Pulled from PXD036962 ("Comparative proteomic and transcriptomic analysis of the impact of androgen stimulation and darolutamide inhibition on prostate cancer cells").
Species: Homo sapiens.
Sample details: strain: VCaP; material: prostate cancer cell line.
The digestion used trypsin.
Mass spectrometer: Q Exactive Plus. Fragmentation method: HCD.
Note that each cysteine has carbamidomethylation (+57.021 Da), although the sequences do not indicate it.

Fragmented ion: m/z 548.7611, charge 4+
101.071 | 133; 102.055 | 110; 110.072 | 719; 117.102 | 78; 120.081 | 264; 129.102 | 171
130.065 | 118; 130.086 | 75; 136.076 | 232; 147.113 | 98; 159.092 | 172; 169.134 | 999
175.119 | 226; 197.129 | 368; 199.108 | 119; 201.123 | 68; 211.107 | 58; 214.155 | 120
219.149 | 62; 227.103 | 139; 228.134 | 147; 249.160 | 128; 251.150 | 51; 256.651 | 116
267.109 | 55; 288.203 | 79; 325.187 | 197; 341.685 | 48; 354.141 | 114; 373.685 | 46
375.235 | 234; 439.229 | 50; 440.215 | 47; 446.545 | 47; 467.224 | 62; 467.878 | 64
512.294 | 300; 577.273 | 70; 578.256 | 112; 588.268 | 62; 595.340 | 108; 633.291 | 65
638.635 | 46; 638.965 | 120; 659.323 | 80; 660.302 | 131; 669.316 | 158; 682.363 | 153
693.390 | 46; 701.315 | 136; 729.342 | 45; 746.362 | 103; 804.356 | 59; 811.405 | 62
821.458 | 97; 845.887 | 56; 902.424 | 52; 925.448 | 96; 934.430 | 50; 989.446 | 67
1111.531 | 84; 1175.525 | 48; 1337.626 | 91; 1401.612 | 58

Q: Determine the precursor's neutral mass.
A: First m/z − 1.00728, then × 4: 2191.015 Da.

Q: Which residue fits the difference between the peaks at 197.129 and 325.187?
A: Gap 128.058: glutamine (Q), residue mass 128.059.

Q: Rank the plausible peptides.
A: PVQLSEHPEWNESM[+15.9949]HSLR, 0.99

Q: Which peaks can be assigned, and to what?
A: 101.071: Imm-Q; 102.055: Imm-E; 110.072: Imm-H; 159.092: Imm-W; 169.134: a2; 175.119: y1; 197.129: b2; 199.108: internal PE-CO; 201.123: internal LS; 227.103: internal PE; 228.134: internal VQ; 256.651: y4 2+; 267.109: internal EH; 288.203: y2; 325.187: b3; 341.685: y6-CH4SO 2+; 354.141: internal SEH; 373.685: y6 2+; 375.235: y3; 467.224: internal LSEH; 467.878: y11 3+; 512.294: y4; 588.268: y9 2+; 669.316: y11-CH4SO 2+; 682.363: y6-CH4SO; 701.315: y11 2+; 729.342: y6-NH3; 746.362: y6; 811.405: y7-CH4SO; 902.424: y15-CH4SO 2+; 925.448: y8-CH4SO; 934.430: y15 2+; 989.446: y8; 1111.531: y9-CH4SO; 1175.525: y9; 1337.626: y11-CH4SO; 1401.612: y11

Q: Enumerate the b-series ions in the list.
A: b2 and b3.

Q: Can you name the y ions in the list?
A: y1, y2, y3, y4, y6, y8, y9, y11 and y15.